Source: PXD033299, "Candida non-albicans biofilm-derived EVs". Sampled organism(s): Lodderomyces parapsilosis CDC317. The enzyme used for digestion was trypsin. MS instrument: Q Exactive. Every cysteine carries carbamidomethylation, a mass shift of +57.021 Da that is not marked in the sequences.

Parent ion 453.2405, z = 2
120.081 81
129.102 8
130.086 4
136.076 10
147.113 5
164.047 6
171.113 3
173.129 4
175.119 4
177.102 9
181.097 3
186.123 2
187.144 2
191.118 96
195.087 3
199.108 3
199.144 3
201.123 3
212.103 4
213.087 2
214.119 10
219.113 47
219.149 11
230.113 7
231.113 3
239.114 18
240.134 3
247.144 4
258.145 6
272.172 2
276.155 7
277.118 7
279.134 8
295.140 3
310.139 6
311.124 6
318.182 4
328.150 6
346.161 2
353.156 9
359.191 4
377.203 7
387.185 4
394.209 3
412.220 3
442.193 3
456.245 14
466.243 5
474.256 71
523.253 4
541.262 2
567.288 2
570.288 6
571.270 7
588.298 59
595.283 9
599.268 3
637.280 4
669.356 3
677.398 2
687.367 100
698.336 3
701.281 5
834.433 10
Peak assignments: 120.081 Imm-F; 129.102 y1-H2O+; 130.086 y1-NH3+; 147.113 y1+; 171.113 PT-CO internal; 181.097 PT-H2O internal; 186.123 VN-CO internal; 191.118 a2+; 199.108 PT internal; 212.103 NP internal; 214.119 VN internal; 219.113 b2+; 219.149 FV-CO internal; 247.144 FV internal; 258.145 y2-H2O+; 276.155 y2+; 310.139 PTE-H2O internal; 318.182 b3+; 328.150 PTE internal; 359.191 y3-H2O+; 377.203 y3+; 412.220 VNPT internal; 442.193 NPTE internal; 456.245 y4-H2O+; 474.256 y4+; 570.288 y5-H2O+; 571.270 y5-NH3+; 588.298 y5+; 669.356 y6-H2O+; 687.367 y6+; 834.433 y7+
Top candidate: AFVNPTEK
Certainty: firm, 99%
Precursor error: +1.1 ppm
Explained intensity: 79%
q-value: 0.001
Protein match: Uncharacterized protein (CPAR2_202950, G8BFL8)
Residues: 121-128
Species: Candida parapsilosis
Observed mass: 904.466 Da
Order taken from the database: none